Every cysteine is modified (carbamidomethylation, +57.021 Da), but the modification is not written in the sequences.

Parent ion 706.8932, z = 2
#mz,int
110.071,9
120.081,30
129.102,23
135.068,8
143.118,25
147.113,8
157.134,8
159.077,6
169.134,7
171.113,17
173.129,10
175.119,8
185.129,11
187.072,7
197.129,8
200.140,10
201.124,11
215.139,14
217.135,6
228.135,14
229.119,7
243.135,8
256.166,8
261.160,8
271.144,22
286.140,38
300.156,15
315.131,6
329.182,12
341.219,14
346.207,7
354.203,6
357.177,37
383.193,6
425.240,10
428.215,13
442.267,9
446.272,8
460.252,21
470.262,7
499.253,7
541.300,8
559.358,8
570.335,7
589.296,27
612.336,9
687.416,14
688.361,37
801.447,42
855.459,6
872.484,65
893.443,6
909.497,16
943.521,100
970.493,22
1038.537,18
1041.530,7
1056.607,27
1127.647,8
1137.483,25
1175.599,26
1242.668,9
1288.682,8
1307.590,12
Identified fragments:
147.113,y1
346.207,y3
460.252,y4
589.296,y5
688.361,y6
801.447,y7
872.484,y8
943.521,y9
1056.607,y10
1127.647,y11
1242.668,y12
171.113,b2
286.140,b3
357.177,b4
470.262,b5
541.300,b6
612.336,b7
129.102,y1-H2O
329.182,y3-NH3
855.459,y8-NH3
143.118,a2
442.267,a5
157.134,AL-CO internal
159.077,DA-CO internal
185.129,AL internal
187.072,DA internal
201.124,LD-CO internal
229.119,LD internal
256.166,ALA internal
300.156,LDA internal
315.131,ENA internal
Putative peptide: GLDALAALVENAQK
Assignment confidence: 98%
Lower-ranked matches: none
Theoretical neutral mass: 1411.7671 Da | Precursor mass error: +3.4 ppm | Intensity explained: 61% | Specificity: one end was not made by the enzyme | Stretches of unproven order: G1-L2, A12-Q13

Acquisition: The protease here was trypsin. Data acquired on Orbitrap Exploris 480.